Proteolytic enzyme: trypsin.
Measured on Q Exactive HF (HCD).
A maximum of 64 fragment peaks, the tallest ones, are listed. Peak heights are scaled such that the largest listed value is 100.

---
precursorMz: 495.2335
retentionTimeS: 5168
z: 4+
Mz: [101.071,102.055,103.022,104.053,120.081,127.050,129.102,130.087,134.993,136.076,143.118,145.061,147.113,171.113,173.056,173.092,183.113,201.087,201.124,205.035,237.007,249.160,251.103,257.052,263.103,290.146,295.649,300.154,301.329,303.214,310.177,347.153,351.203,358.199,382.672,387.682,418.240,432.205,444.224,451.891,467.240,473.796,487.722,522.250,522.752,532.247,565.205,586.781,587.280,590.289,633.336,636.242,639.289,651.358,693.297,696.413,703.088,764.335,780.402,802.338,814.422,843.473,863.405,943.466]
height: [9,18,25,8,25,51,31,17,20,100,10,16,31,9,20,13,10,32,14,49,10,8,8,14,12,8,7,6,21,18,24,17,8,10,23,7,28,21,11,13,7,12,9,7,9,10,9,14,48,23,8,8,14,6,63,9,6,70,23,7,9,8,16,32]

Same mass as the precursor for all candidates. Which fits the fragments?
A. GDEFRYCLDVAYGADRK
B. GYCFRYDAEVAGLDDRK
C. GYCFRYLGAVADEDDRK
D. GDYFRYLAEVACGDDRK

GDYFRYLAEVACGDDRK, candidate D. Matched b and y ions stand at 5 for A, 3 for B, 3 for C and 14 for D.

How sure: 0.99
Marked peaks: immonium E at 102.06 | immonium F at 120.08 | y_1-H2O at 129.10 | y_1-NH3 at 130.09 | immonium Y at 136.08 | VA-CO internal at 143.12 | a_2 at 145.06 | y_1 at 147.11 | VA internal at 171.11 | b_2 at 173.06 | AE-CO internal at 173.09 | AE internal at 201.09 | y_5^2 at 295.65 | AEV internal at 300.15 | y_2 at 303.21 | y_6^2 at 347.15 | y_7^2 at 382.67 | y_3 at 418.24 | y_8^2 at 432.21 | YFR internal at 467.24 | y_9-H2O^2 at 487.72 | y_10^2 at 532.25 | y_5 at 590.29 | b_5 at 639.29 | y_6 at 693.30 | y_7 at 764.34 | y_8 at 863.41